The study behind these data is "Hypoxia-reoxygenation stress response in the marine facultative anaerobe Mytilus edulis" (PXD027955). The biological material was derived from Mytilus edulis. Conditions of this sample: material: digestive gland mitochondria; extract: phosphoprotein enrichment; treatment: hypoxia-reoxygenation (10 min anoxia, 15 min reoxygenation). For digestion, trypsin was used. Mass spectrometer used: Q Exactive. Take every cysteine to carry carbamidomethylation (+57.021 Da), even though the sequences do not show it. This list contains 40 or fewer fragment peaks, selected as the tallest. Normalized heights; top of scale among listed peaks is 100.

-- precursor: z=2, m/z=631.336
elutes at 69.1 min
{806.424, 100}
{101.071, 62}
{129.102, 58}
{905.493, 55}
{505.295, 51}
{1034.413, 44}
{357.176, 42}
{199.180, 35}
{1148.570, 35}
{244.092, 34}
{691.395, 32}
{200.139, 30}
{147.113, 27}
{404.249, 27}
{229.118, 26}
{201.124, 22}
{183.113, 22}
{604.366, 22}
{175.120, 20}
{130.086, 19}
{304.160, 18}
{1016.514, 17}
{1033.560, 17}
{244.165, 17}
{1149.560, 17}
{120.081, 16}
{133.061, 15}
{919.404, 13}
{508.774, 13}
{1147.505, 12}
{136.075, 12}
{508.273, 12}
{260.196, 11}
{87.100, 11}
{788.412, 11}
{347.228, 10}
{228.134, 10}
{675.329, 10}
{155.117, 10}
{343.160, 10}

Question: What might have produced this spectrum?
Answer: IDQVDSVTGSLK (very strong, 99%)

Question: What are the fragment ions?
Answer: 147.11 y1; 260.20 y2; 347.23 y3; 404.25 y4; 505.30 y5; 604.37 y6; 691.40 y7; 806.42 y8; 905.49 y9; 1033.56 y10; 1148.57 y11; 229.12 b2; 357.18 b3; 129.10 y1-H2O; 130.09 y1-NH3; 788.41 y8-H2O; 508.27 y10-H2O^2+; 201.12 a2; 200.14 QV-CO internal; 228.13 QV internal; 244.09 DQ internal; 343.16 DQV internal; 101.07 immonium Q; 508.77 y10-H2O^2+ M+1